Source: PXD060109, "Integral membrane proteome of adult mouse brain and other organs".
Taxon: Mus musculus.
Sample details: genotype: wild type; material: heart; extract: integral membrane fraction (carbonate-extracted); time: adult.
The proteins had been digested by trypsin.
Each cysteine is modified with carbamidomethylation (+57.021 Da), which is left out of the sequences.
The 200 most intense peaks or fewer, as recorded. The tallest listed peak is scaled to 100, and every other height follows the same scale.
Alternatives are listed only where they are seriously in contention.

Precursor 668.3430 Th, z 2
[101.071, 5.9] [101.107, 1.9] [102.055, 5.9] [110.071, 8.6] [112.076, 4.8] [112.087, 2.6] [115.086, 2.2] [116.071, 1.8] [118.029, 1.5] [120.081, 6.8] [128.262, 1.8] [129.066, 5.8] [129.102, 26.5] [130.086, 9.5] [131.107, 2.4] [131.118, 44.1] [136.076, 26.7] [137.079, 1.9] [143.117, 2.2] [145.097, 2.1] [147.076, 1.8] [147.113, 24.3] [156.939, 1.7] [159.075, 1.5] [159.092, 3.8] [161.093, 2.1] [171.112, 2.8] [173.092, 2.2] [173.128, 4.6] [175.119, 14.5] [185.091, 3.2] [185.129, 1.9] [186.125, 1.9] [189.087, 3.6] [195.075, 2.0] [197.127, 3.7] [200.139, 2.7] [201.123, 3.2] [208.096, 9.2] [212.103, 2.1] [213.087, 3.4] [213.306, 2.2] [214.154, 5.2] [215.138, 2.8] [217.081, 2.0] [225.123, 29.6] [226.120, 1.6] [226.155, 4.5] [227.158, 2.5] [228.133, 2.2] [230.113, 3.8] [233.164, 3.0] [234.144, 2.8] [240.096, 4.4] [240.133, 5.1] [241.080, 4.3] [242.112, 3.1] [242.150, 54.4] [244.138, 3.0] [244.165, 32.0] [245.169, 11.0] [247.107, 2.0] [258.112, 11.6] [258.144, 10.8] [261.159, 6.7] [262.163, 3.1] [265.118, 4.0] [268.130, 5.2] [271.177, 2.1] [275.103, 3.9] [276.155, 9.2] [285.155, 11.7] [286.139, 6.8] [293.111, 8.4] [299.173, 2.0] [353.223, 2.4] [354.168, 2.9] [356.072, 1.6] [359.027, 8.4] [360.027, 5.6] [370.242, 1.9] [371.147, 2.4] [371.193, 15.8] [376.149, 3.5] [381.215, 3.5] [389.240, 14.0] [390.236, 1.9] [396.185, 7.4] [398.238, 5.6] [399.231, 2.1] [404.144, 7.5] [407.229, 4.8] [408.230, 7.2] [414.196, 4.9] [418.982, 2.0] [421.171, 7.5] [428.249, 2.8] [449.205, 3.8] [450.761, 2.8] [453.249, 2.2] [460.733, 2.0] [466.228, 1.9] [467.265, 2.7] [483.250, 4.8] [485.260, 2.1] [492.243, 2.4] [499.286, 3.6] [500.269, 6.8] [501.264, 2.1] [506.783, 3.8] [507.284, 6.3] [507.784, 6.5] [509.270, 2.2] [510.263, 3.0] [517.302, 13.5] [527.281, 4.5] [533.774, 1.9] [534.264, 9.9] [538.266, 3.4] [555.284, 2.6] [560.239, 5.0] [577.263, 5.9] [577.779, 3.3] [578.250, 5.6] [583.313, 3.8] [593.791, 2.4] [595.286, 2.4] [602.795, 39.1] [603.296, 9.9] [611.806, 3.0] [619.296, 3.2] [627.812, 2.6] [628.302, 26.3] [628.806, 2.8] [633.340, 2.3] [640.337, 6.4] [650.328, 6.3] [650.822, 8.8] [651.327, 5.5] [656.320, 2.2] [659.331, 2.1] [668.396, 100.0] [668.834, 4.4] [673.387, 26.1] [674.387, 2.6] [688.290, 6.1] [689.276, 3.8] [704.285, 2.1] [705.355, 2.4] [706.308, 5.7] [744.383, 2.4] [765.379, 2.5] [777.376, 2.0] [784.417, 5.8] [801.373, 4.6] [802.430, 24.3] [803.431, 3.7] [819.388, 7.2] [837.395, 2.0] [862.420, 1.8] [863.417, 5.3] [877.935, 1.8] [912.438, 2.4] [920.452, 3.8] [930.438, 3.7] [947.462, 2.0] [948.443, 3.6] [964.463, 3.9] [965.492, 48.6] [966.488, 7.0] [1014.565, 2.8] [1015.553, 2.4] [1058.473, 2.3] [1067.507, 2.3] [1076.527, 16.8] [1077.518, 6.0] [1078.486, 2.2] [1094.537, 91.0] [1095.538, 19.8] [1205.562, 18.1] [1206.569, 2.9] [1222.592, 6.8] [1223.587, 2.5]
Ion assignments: 147.113 = y1+ +K, 276.155 = y2+ +E, 389.240 = y3+ +L, 517.302 = y4+ +Q, 673.387 = y5+ +K[Formyl], 802.430 = y6+ +E, 965.492 = y7+ +Y, 483.250 = y7++, 1094.537 = y8+ +E, 1222.592 = y9+ +Q, 611.806 = y9++, 242.150 = b2+ +IQ, 371.193 = b3+ +E, 819.388 = b6+ +YEK[Formyl], 595.286 = b9++ +QLE, 129.102 = y1-H2O+, 130.086 = y1-NH3+, 258.144 = y2-H2O+, 499.286 = y4-H2O+, 500.269 = y4-NH3+, 784.417 = y6-H2O+, 1076.527 = y8-H2O+, 1205.562 = y9-NH3+, 602.795 = y9-H2O++, 225.123 = b2-NH3+, 354.168 = b3-NH3+, 801.373 = b6-H2O+, 214.154 = a2+, 265.118 = int. EY-CO, 268.130 = int. EK[Formyl]-H2O, 275.103 = int. EY-H2O, 285.155 = int. K[Formyl]Q, 286.139 = int. EK[Formyl], 293.111 = int. EY, 396.185 = int. EK[Formyl]Q-H2O, 398.238 = int. K[Formyl]QL, 414.196 = int. EK[Formyl]Q, 421.171 = int. QEY, 449.205 = int. YEK[Formyl], 527.281 = int. EK[Formyl]QL, 577.263 = int. YEK[Formyl]Q, 101.071 = imm Q, 101.107 = imm K, 102.055 = imm E, 136.076 = imm Y, 137.079 = imm Y M+1, 603.296 = y9-H2O++ M+1, 674.387 = y5+ M+1, 803.431 = y6+ M+1, 966.488 = y7+ M+1, 1095.538 = y8+ M+1, 1206.569 = y9-NH3+ M+1, 1223.587 = y9+ M+1
Peptide call: IQEYEK[Formyl]QLEK, probability 0.90
Modifications: formylation on K6
Molecular formula: C59H94N14O21
Calculated monoisotopic mass: 1334.6718 Da
Precursor mass error: -0.3 ppm
Share of listed intensity explained: 51%
Cleavages seen: 9 of 9
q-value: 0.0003
Protein: ATP synthase peripheral stalk subunit d, mitochondrial (Atp5pd, Q9DCX2)
Observed mass: 1334.671 Da
Order taken from the database: none